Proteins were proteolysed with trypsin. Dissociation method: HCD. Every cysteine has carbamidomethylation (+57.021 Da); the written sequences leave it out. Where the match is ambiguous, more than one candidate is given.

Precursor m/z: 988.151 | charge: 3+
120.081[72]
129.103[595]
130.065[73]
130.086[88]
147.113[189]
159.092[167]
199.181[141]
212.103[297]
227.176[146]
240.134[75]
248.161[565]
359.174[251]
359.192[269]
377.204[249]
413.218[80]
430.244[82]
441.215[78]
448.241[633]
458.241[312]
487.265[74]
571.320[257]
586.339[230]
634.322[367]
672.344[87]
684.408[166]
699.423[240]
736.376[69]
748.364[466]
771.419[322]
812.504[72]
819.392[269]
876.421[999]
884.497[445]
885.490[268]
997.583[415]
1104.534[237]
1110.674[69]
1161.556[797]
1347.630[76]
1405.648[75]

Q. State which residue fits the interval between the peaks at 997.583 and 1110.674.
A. Gap of 113.091 observed, consistent with residue mass 113.084 for leucine or isoleucine (L/I).

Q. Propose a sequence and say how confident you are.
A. GQKPNFVIILADDM[Oxidation]GWGDLGANWAETK
Confidence: firm, 99%

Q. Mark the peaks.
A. 876.42: y8, 1161.56: y11, 448.24: y4, 129.10: y1-H2O, 248.16: y2, 748.36: y6, 884.50: b8, 997.58: b9, 634.32: y5, 771.42: b7, 458.24: PNFV internal, 212.10: PN internal, 359.19: y3-H2O, 359.17: PNF internal, 377.20: y3, 1104.53: y10, 147.11: y1, 159.09: immonium W, 684.41: PNFVII internal, 227.18: II internal, 199.18: II-CO internal, 130.09: y1-NH3, 672.34: b6, 1347.63: y12, 487.27: KPNF internal, 120.08: immonium F, 1110.67: b10

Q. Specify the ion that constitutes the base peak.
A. Identity of m/z 876.421: y8 - the last 8 residues (GANWAETK), charge 1+.

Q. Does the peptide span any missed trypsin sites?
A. There are none.

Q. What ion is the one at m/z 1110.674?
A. The signal at m/z 1110.674 is annotated b10: the first 10 residues (GQKPNFVIIL), charge 1+.